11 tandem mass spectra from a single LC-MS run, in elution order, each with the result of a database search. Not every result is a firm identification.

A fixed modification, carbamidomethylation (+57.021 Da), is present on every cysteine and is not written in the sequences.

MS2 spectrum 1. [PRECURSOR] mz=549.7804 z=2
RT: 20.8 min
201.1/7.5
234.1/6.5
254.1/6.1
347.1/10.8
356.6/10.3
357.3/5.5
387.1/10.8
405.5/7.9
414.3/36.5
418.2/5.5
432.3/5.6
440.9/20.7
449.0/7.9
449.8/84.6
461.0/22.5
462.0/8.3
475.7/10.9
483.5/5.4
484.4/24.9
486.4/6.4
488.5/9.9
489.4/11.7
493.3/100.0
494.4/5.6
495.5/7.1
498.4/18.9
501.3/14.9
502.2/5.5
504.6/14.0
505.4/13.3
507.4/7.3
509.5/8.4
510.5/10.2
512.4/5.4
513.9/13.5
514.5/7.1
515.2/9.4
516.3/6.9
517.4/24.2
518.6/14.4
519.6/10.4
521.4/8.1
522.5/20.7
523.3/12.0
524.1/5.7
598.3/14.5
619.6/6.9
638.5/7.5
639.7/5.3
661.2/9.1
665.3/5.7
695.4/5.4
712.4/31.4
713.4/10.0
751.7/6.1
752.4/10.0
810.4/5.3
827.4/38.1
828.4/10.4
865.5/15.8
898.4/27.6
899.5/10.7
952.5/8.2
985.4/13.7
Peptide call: ISAN[Deamidated]NHNISK (90%); alternatively ISANN[Deamidated]HNISK (5%)
PTMs: deamidation on N4; Monoisotopic mass: 1097.5465 Da; Backbone bonds with an ion: 8 of 9; Stretches of unproven order: H6-N7
Assignments, taking the likeliest candidate: b2 201.1, y2 234.1, b3-H2O 254.1, y3 347.1, y6 2+ 356.6, b4 387.1, y7 2+ 414.3, y8 2+ 449.8, y9 2+ 493.3, b5 501.3, b5 13C 502.2, y5 598.3, y6-NH3 695.4, y6 712.4, y6 13C 713.4, b7 752.4, y7-NH3 810.4, y7 827.4, y7 13C 828.4, b8 865.5, y8 898.4, y8 13C 899.5, b9 952.5, y9 985.4

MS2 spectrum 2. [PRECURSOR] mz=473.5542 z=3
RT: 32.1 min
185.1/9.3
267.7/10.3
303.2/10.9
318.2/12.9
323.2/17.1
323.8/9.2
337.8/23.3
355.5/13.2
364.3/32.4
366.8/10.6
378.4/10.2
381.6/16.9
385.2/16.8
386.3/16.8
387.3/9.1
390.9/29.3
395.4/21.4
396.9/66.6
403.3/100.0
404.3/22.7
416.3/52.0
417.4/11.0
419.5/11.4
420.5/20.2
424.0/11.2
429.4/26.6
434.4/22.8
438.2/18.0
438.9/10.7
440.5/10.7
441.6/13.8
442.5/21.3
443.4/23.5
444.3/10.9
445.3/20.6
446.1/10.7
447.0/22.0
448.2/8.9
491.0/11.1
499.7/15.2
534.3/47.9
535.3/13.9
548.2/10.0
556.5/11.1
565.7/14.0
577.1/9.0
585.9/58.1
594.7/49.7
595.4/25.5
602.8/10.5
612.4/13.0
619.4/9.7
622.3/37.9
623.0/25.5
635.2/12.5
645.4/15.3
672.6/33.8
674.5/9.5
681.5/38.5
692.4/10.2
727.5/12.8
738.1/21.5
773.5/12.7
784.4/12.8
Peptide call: LVHDFN[Deamidated]GTMNNR (98%)
PTMs: deamidation on N6; Monoisotopic mass: 1417.6408 Da; Backbone bonds with an ion: 7 of 11; Stretches of unproven order: L1-F5
Assignments: a2 185.1, b6 2+ 364.3, y3-H2O 385.2, y3 403.3, b8 2+ 443.4, y4 534.3, b10 2+ 565.7, b5 612.4, b11 2+ 623.0, y5 635.2, y6 692.4, b6 727.5, b7 784.4

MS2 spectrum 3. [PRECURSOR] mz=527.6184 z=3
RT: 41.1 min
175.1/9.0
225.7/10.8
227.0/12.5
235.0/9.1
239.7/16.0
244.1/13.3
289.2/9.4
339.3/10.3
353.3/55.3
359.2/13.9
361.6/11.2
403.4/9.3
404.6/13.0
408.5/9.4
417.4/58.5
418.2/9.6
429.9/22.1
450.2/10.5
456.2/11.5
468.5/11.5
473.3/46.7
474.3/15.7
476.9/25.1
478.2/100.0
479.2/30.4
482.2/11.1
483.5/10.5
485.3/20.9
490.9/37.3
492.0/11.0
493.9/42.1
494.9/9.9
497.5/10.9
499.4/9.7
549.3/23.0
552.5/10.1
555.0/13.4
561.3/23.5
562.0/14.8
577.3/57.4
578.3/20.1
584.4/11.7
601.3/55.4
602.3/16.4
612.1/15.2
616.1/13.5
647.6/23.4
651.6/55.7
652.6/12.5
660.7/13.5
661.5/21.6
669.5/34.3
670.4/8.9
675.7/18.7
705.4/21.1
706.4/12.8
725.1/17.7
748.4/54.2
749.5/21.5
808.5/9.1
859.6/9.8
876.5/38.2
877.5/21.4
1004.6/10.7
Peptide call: SRPHVQQFQNAIR (99%)
PTMs: none; Monoisotopic mass: 1579.8332 Da; Backbone bonds with an ion: 10 of 12; Stretches of unproven order: S1-R2, P3-H4
Assignments: y1 175.1, b4 2+ 239.7, b2 244.1, b5 2+ 289.2, b6 2+ 353.3, y3 359.2, b7 2+ 417.4, a4 450.2, y4-NH3 456.2, y4 473.3, y4 13C 474.3, b4 478.2, b4 13C 479.2, b8 2+ 490.9, a5 549.3, y9 2+ 552.5, b9 2+ 555.0, b5 577.3, b5 13C 578.3, y5 601.3, y5 13C 602.3, b11 2+ 647.6, y11 2+ 669.5, b6 705.4, y6 748.4, y6 13C 749.5, y7 876.5, y7 13C 877.5, y8 1004.6

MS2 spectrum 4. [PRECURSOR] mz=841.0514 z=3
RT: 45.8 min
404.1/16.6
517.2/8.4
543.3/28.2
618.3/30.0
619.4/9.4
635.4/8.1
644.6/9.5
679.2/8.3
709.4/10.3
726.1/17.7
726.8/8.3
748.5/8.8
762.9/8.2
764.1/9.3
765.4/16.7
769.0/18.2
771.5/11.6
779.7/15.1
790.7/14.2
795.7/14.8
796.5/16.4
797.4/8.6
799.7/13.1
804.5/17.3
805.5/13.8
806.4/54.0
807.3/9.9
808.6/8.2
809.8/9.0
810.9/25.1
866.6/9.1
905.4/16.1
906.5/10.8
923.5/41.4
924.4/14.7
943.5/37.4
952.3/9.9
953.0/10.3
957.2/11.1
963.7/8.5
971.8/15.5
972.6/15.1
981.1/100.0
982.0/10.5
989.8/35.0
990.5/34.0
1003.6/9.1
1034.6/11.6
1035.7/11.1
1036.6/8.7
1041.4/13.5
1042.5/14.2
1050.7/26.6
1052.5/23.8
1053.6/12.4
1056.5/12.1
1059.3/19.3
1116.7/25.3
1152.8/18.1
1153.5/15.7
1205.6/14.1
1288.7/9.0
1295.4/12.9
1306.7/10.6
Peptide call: VVSEQPN[Deamidated]SSLYTYEGTM[Oxidation]TLNDR (85%)
PTMs: deamidation on N7 and oxidation on M17; Monoisotopic mass: 2520.1326 Da; Backbone bonds with an ion: 12 of 21; Stretches of unproven order: V1-Q5, P6-L10, D21-R22
Assignments: y3 404.1, y4 517.2, b5 543.3, y5 618.3, y5 13C 619.4, y6 765.4, y7 866.6, y8-H2O 905.4, y8-H2O 13C 906.5, y8 923.5, y8 13C 924.4, b17-H2O 2+ 943.5, y17-H2O 2+ 981.1, y17 2+ 989.8, b10 1042.5, b19-H2O 2+ 1050.7, y9 1052.5, y9 13C 1053.6, b20 2+ 1116.7, b11 1205.6, b12-H2O 1288.7, b12 1306.7

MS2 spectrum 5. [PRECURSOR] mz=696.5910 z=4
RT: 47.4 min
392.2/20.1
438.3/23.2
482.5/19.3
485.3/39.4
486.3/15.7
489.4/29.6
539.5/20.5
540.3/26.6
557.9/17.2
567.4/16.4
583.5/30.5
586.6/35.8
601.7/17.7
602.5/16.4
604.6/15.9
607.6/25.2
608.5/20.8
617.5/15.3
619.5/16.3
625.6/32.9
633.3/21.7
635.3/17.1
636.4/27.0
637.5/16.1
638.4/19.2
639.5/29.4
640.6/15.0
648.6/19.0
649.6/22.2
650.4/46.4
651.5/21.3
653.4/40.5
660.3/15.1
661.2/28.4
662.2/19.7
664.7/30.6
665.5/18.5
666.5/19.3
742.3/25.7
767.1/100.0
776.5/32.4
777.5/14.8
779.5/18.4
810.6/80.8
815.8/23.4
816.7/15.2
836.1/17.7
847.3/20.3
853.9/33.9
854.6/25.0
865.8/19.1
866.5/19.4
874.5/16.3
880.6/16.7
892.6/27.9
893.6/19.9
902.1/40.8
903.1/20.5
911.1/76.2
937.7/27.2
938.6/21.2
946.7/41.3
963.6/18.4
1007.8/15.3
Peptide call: VIHINDSLANSSFGYSDNHISTTKY (45%)
Assignments: b9 2+ or y8 2+ 482.5, b10 2+ 539.5, y13 2+ 767.1, b7 779.5, y14 2+ 810.6, y15 2+ or b16 2+ 853.9, b8-H2O 874.5, b8 892.6, b8 13C 893.6, b17-H2O 2+ or y16-H2O 2+ 902.1, y16 2+ or b17 2+ 911.1, y17 2+ 946.7, b9 or y8 963.6

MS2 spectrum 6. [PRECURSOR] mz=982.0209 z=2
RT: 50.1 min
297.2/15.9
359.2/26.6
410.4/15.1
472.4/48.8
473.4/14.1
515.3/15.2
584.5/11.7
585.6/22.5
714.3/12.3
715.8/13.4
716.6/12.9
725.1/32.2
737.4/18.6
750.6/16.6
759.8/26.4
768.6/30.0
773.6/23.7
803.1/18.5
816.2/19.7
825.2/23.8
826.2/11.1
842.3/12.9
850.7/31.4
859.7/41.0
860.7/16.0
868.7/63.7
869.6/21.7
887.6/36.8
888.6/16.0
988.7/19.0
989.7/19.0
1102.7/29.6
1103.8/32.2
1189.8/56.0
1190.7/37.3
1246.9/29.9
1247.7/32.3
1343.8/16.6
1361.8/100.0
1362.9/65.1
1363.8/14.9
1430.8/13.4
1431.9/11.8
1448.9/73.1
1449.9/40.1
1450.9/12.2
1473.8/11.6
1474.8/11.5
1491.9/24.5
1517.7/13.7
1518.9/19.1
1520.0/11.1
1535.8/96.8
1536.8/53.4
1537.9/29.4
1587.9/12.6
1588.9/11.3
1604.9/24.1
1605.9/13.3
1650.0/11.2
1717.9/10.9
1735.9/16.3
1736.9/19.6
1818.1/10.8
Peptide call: NISLSSNGSN[Deamidated]TNSTIILVK (50%); alternatively NISLSSN[Deamidated]GSNTNSTIILVK (30%); alternatively NISLSSNGSNTN[Deamidated]STIILVK (15%)
Assignments, taking the likeliest candidate: b3-H2O 297.2, y3 359.2, b4-H2O 410.4, y4 472.4, y4 13C 473.4, b5 515.3, b6-H2O 584.5, y5 585.6, y14 2+ 725.1, y15 2+ 768.6, y7 773.6, y16-H2O 2+ 816.2, y16 2+ 825.2, y17 2+ 868.7, y8 887.6, y8 13C 888.6, y9 988.7, y10 1103.8, y11 1190.7, y12 1247.7, y13-H2O 1343.8, y13 1361.8, y13 13C 1362.9, y14-H2O 1430.8, y14-H2O 13C 1431.9, y14 1448.9, y14 13C 1449.9, b15-H2O 1473.8, b15-H2O 13C 1474.8, y15-NH3 1518.9, y15-NH3 13C 1520.0, y15 1535.8, y15 13C 1536.8, b16-NH3 1587.9, b16-NH3 13C 1588.9, b16 1604.9, b16 13C 1605.9, b17 1717.9, y17 1735.9, y17 13C 1736.9

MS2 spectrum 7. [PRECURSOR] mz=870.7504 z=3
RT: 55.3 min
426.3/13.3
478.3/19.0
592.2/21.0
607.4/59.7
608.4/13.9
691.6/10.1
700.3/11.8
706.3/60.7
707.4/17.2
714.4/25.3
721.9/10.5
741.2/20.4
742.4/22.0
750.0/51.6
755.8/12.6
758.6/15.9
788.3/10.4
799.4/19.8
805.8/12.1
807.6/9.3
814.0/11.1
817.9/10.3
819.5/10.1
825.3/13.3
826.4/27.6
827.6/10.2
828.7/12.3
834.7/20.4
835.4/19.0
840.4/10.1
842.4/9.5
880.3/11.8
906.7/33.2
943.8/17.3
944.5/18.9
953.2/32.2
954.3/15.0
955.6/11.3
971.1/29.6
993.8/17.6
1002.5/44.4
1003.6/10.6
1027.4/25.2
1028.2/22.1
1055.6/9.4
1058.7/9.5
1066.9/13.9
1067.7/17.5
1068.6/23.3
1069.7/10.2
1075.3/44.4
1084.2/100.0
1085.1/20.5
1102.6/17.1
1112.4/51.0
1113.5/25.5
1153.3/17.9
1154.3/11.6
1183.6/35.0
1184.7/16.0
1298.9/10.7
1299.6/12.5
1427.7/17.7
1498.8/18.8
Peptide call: GADTVILERLDDEAN[Deamidated]QYVEATMR (90%); alternatively GADTVILERLDDEANQ[Deamidated]YVEATMR (10%)
PTMs: deamidation on N15; Monoisotopic mass: 2609.2279 Da; Backbone bonds with an ion: 14 of 22; Stretches of unproven order: G1-V5, D11-E13, Q16-Y17, M22-R23
Assignments, taking the likeliest candidate: y4 478.3, b11 2+ or y10 2+ 592.2, y5 607.4, y5 13C 608.4, y6 706.3, y6 13C 707.4, y12 2+ or b13 2+ 714.4, b14 2+ 750.0, b8 799.4, b15 2+ 807.6, y14-H2O 2+ 819.5, y15 2+ 906.7, b17 2+ 953.2, b9 955.6, y16 2+ 971.1, b18 2+ 1002.5, y17 2+ 1027.4, b19 2+ 1066.9, b10 1068.6, b10 13C 1069.7, y18 2+ 1084.2, b20 2+ 1102.6, y9 1112.4, y9 13C 1113.5, b21 2+ 1153.3, y10 or b11 1183.6, b13 1427.7, b14 1498.8

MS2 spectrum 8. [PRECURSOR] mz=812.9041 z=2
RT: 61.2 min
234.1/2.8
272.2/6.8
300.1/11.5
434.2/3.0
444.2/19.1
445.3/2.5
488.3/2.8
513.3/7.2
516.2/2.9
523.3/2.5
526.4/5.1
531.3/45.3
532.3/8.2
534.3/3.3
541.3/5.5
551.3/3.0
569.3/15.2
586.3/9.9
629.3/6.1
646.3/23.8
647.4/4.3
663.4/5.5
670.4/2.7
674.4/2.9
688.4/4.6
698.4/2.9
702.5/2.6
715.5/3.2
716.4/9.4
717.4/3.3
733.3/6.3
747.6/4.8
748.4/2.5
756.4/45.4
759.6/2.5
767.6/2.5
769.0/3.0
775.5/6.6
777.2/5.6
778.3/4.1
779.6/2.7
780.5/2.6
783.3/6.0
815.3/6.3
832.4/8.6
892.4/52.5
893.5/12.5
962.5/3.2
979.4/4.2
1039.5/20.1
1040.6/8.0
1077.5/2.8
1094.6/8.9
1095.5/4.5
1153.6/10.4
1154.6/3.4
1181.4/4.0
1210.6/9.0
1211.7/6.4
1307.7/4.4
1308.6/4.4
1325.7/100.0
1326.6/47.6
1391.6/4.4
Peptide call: LWN[Deamidated]GNFVFDSPISK (95%)
PTMs: deamidation on N3; Monoisotopic mass: 1623.7933 Da; Backbone bonds with an ion: 11 of 13; Stretches of unproven order: P11-I12, S13-K14
Assignments: y2 234.1, a2 272.2, b2 300.1, y4 444.2, y4 13C 445.3, y5-H2O 513.3, y5 531.3, y5 13C 532.3, b5-NH3 569.3, b5 586.3, y6-NH3 629.3, y6 646.3, y6 13C 647.4, y12 2+ 663.4, b6-NH3 716.4, b6-NH3 13C 717.4, b6 733.3, y13 2+ 756.4, y7-H2O 775.5, b7-NH3 815.3, b7 832.4, y8 892.4, y8 13C 893.5, b8-NH3 962.5, b8 979.4, y9 1039.5, y9 13C 1040.6, b9-NH3 1077.5, b9 1094.6, b9 13C 1095.5, y10 1153.6, y10 13C 1154.6, b10 1181.4, y11 1210.6, y11 13C 1211.7, y12-H2O 1307.7, y12 1325.7, y12 13C 1326.6, b12 1391.6

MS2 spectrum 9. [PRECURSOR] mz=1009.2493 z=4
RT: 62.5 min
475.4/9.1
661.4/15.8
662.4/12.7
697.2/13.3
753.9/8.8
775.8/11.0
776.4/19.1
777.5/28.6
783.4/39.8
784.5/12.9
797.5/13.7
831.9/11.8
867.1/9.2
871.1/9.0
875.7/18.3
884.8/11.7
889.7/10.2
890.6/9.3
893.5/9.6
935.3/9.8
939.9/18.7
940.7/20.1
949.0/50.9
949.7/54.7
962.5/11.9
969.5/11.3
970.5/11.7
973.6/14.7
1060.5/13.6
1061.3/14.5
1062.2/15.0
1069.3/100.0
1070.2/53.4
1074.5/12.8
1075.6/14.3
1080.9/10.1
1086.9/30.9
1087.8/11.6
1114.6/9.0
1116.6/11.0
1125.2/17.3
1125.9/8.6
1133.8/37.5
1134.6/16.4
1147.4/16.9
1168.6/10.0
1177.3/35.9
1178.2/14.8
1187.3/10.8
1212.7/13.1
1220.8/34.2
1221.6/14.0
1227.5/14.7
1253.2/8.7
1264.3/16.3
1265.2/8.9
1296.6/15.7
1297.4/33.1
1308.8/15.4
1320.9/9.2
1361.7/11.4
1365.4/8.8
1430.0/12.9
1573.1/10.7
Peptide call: VKSEEPIPADTIILSSSEPEGLCYIETAN[Deamidated]LDGETNLK (40%); alternatively VKSEEPIPADTIILSSSEPEGLCYIETANLDGETNLK as its M+1 isotope (25%); alternatively VKSEEPIPADTIILSSSEPEGLCYIETANLDGETN[Deamidated]LK (10%)
Assignments, taking the likeliest candidate: y4 475.4, y6 661.4, b14 2+ 753.9, y7 776.4, b7 783.4, b7 13C 784.5, b15 2+ 797.5, b17 2+ 884.8, y8 889.7, b18 2+ 949.0, b20 2+ 1062.2, y19 2+ 1069.3, y10 1075.6, y20 2+ 1133.8, b22 2+ 1147.4, y21 2+ 1177.3, y22 2+ 1220.8, b23 2+ 1227.5, b24 2+ 1308.8, b25 2+ 1365.4, b26 2+ 1430.0

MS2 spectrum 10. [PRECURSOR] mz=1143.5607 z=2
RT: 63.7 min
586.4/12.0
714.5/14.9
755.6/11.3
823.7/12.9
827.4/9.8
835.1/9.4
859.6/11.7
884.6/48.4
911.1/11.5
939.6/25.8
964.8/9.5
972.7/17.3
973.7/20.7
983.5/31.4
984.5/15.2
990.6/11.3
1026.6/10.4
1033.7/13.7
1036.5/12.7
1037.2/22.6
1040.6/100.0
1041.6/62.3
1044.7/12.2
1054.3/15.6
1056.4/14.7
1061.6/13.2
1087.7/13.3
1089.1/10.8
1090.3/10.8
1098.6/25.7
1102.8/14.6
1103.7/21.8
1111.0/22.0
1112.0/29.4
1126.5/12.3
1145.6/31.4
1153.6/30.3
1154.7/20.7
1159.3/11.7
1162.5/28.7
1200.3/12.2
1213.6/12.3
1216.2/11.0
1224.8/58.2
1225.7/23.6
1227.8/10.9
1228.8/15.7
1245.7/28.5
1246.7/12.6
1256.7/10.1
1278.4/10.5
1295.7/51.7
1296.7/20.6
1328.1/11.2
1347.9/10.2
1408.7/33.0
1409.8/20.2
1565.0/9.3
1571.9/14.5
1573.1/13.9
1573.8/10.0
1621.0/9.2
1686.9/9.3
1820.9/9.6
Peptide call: VNQGSLDYLAALGVYQEDMAK as its M+1 isotope (99%)
PTMs: none; Monoisotopic mass: 2284.1045 Da; Backbone bonds with an ion: 11 of 20; Stretches of unproven order: V1-N2, Q3-L6, Q16-K21
Assignments: b7 714.5, b8-H2O 859.6, y7 884.6, b9-H2O or y18 2+ 972.7, b9-NH3 973.7, y8 983.5, y8 13C 984.5, b9 990.6, y19 2+ 1036.5, y9 1040.6, y9 13C 1041.6, b10-NH3 1044.7, b10 1061.6, y10 1153.6, y10 13C 1154.7, y11 1224.8, y11 13C 1225.7, b12-H2O 1227.8, b12-NH3 1228.8, b12 1245.7, b12 13C 1246.7, y12 1295.7, y12 13C 1296.7, y13 1408.7, y13 13C 1409.8, b15 1565.0, y14 1571.9, y14 13C 1573.1, y15 1686.9

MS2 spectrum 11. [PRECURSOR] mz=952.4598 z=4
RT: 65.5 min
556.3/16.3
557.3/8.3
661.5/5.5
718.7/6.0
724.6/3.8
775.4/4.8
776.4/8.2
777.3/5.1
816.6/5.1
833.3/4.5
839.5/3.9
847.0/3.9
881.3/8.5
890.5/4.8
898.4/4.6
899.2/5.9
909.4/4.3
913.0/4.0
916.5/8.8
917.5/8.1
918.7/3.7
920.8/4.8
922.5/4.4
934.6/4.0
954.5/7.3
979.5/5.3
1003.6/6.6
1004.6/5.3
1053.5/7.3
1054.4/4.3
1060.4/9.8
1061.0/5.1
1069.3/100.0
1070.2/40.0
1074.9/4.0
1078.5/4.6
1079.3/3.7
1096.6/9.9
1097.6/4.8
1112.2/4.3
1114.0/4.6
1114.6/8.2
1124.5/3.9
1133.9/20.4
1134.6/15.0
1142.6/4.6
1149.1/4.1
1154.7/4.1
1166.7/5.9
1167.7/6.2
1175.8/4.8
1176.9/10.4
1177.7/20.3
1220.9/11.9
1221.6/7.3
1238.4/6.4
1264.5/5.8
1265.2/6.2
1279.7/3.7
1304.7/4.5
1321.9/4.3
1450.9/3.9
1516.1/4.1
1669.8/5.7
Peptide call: SEEPIPADTIILSSSEPEGLCYIETANLDGETNLK as its M+1 isotope (65%); alternatively SEEPIPADTIILSSSEPEGLCYIETAN[Deamidated]LDGETNLK (10%); alternatively SEEPIPADTIILSSSEPEGLCYIETANLDGETN[Deamidated]LK (10%)
Assignments, taking the likeliest candidate: b5 556.3, y6 661.5, y7 776.4, y7 13C 777.3, b8 839.5, b9-H2O 922.5, y9 1003.6, y9 13C 1004.6, b10 1053.5, b10 13C 1054.4, y19-H2O 2+ or y19-NH3 2+ 1060.4, y19 2+ 1069.3, y20 2+ 1133.9, b11 1166.7, y11 1175.8, y21 2+ 1176.9, y22 2+ 1220.9, b12 1279.7, y12 1304.7, b16 1669.8

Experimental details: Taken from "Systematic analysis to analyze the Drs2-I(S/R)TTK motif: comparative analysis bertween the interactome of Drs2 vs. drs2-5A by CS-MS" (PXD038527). Sample species: Saccharomyces cerevisiae. Recorded for this sample: material: cells; treatment: DSSO crosslinking 2.5 mM; extract: GFP-Trap pull-down. Digest: trypsin. The spectra come from LTQ Orbitrap Velos, and fragmentation was by CID. Expect fragment mass errors of up to 0.5 m/z.